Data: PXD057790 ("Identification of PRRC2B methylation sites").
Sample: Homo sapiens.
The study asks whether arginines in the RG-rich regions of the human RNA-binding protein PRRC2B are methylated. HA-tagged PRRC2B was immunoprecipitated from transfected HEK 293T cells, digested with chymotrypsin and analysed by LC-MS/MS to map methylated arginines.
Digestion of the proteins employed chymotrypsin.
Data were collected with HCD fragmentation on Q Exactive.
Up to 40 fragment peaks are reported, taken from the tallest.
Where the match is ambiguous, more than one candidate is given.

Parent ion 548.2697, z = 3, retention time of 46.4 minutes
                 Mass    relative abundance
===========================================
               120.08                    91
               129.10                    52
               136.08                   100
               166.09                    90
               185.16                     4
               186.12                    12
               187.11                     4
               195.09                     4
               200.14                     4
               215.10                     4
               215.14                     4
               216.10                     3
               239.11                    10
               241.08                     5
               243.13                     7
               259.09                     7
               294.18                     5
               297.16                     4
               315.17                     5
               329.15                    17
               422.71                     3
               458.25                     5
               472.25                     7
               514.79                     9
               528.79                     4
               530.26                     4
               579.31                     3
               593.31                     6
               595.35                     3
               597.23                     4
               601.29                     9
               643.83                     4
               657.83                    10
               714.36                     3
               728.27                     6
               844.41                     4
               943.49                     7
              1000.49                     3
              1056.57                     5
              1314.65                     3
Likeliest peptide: GKESQAKDVIEEYF (firm)
PTMs: none
Elemental formula: C73H111N17O26
Calculated mass: 1641.7886 Da
Intensity explained: 79%
Bond coverage: 10 of 13
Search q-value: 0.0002
Source protein: Small ribosomal subunit protein eS12 (RPS12, P25398)
Position in protein: 115-128
Organism: Homo sapiens
Observed mass: 1641.787 Da
Interpreted peaks: immonium F at 120.08; immonium Y at 136.08; y(1) at 166.09; b(2) at 186.12; internal DV-CO at 187.11; internal AK at 200.14; internal DV at 215.10; internal IE-CO at 215.14; internal SQ at 216.10; internal EE-H2O at 241.08; internal IE at 243.13; internal EE at 259.09; b(3)-H2O at 297.16; b(3) at 315.17; y(2) at 329.15; b(8)(2+) at 422.71; b(9)(2+) at 472.25; b(10)(2+) at 528.79; b(5) at 530.26; b(11)(2+) at 593.31; b(6) at 601.29; b(12)(2+) at 657.83; b(8) at 844.41; b(9) at 943.49; b(10) at 1056.57; b(12) at 1314.65